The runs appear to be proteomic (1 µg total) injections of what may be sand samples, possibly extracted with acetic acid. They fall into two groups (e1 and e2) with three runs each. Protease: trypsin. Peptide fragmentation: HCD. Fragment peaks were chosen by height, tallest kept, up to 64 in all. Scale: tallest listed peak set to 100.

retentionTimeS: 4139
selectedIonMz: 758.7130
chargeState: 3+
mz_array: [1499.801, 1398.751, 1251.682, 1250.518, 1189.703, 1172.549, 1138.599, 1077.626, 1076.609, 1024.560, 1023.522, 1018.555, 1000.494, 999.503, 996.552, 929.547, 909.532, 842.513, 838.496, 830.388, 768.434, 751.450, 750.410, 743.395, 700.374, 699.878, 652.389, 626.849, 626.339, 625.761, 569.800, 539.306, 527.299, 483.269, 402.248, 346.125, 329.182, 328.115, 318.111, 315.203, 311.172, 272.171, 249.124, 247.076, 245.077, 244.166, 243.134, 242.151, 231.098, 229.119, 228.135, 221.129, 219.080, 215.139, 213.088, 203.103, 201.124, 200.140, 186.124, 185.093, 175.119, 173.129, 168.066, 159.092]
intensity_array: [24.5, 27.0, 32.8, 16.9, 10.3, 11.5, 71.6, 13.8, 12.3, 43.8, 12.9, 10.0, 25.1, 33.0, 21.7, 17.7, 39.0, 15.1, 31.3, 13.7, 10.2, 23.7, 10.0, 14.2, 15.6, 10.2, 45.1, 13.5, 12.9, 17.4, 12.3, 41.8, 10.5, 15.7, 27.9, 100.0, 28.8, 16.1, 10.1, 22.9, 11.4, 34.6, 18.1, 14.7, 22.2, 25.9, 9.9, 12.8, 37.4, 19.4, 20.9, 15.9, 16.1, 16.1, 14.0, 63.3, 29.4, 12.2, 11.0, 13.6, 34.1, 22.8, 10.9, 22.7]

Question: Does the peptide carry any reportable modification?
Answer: Nope.

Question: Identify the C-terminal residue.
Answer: Arginine (R).

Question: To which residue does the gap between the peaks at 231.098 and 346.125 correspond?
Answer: The gap comes to 115.027. The residue that fits is aspartate (D), residue mass 115.027.

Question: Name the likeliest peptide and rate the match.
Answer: TEDMANLTFLNDASVLHNLR [near certain]

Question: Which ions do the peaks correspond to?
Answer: y1 = 175.12 | y3 = 402.25 | y4 = 539.31 | y5 = 652.39 | y7 = 838.50 | y8 = 909.53 | y9 = 1024.56 | y10 = 1138.60 | y10²⁺ = 569.80 | y11 = 1251.68 | y11²⁺ = 626.34 | y12 = 1398.75 | y12²⁺ = 699.88 | y13 = 1499.80 | y13²⁺ = 750.41 | b2 = 231.10 | b3 = 346.13 | b2-H2O = 213.09 | b3-H2O = 328.12 | a2 = 203.10 | int(NL-CO) = 200.14 | int(LT) = 215.14 | int(DM-CO) = 219.08 | int(TF-CO) = 221.13 | int(NL) = 228.14 | int(ED) = 245.08 | int(DM) = 247.08 | int(TF) = 249.12 | int(NLT-H2O) = 311.17 | int(DMA) = 318.11 | int(NLT) = 329.18 | y12²⁺+i = 700.37

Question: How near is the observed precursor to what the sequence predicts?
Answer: The calculated value is m/z 758.7110, and the resulting error is +2.7 ppm.

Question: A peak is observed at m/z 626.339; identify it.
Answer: The m/z 626.339 peak is y11²⁺, meaning the last 11 residues (LNDASVLHNLR), charge 2+.